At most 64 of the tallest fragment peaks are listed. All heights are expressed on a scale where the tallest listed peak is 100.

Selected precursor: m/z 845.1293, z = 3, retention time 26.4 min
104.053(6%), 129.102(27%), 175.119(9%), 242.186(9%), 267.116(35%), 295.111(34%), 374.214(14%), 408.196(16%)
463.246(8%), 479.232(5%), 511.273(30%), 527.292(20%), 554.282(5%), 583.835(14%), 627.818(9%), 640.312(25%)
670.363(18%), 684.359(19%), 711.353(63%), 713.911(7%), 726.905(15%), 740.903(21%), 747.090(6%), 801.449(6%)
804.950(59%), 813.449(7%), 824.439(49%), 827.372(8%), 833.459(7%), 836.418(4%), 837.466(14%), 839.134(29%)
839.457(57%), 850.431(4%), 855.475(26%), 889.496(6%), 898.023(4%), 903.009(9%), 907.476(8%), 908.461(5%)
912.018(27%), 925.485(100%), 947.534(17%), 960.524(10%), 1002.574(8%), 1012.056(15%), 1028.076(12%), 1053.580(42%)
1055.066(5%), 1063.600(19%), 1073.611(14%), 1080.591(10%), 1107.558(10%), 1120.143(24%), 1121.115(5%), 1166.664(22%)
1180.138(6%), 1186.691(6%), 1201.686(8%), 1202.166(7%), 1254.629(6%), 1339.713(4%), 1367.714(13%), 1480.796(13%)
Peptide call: MYLASQRKEFILKTLAEHGAAR 0.99
Mods: none
Molecular formula: C113H185N33O31S
Monoisotopic mass: 2532.3635 Da
Precursor mass error: +1.0 ppm
Intensity explained: 82%
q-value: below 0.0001
From protein: Transcriptional regulator, DeoR family (Amuc_0468, B2UNT6)
Order taken from the database: S5-R7, K8-E9, G19-A21
Peak labels: {"y9+": 925.485, "y7+": 711.353, "b13++": 804.950, "precursor-NH3+++": 839.457, "y8+": 824.439, "y10+": 1053.580, "a2+": 267.116, "b2+": 295.111, "y5+": 511.273, "b15++": 912.018, "b14++": 855.475, "y6+": 640.312, "y20++": 1120.143, "y11+": 1166.664, "b12++": 740.903, "y10++": 527.292, "y19++": 1063.600, "b11++": 684.359, "b16++": 947.534, "b3+": 408.196, "b17++": 1012.056, "y11++": 583.835, "y4+": 374.214, "b11+": 1367.714, "b12+": 1480.796, "y18++": 1028.076, "b9+": 1107.558, "b18++": 1080.591, "y1+": 175.119, "b10++": 627.818, "b15-H2O++": 903.009, "int. LK": 242.186, "y9++": 463.246, "y9-H2O+": 907.476, "y13++": 713.911, "b10+": 1254.629, "y20+++": 747.090, "immonium M": 104.053, "y21+++": 801.449, "b21++": 1180.138, "b9++": 554.282, "b4+": 479.232, "y9-NH3+": 908.461, "a11+": 1339.713, "b7+": 850.431}

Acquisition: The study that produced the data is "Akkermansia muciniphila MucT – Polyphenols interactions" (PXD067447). The sample material stems from Akkermansia muciniphila ATCC BAA-835. Conditions of this sample: strain: MucT (ATCC BAA-835); material: cells; medium: basal medium; treatment: vehicle control; time: 21 h. Digestion was done with trypsin. Spectra were acquired by HCD fragmentation; the instrument was Orbitrap Exploris 480.